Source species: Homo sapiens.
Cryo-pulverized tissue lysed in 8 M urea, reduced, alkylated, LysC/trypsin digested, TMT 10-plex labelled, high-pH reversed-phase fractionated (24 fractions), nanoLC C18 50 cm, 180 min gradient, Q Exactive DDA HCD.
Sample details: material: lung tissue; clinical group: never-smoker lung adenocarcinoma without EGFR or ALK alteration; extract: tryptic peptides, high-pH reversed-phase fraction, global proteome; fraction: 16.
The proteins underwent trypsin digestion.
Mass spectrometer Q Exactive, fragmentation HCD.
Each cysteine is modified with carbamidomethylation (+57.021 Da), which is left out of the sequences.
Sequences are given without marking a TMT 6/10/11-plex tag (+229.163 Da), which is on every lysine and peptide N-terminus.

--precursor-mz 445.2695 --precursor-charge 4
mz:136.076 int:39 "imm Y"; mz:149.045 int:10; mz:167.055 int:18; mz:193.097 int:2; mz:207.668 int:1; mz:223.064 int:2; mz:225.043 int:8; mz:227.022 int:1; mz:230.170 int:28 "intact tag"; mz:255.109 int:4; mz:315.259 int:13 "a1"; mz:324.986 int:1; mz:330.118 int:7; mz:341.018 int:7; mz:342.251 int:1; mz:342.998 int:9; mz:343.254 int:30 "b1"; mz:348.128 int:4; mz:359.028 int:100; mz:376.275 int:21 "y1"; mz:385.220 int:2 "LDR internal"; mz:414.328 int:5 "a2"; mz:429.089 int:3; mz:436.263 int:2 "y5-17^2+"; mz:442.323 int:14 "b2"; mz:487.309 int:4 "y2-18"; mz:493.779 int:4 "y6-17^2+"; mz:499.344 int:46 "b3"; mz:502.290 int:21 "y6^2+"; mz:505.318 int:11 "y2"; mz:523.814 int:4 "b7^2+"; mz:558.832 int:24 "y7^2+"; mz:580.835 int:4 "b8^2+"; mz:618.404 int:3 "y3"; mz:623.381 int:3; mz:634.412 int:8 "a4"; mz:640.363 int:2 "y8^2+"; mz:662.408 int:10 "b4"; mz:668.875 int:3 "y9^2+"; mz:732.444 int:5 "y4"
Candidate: LVGYLDRNLEK
Estimated probability: 99%
Modified residues: only the fixed ones
Calculated mass: 1777.0504 Da
Share of listed intensity explained: 62%
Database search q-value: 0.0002
Order not shown by the fragments: D6-R7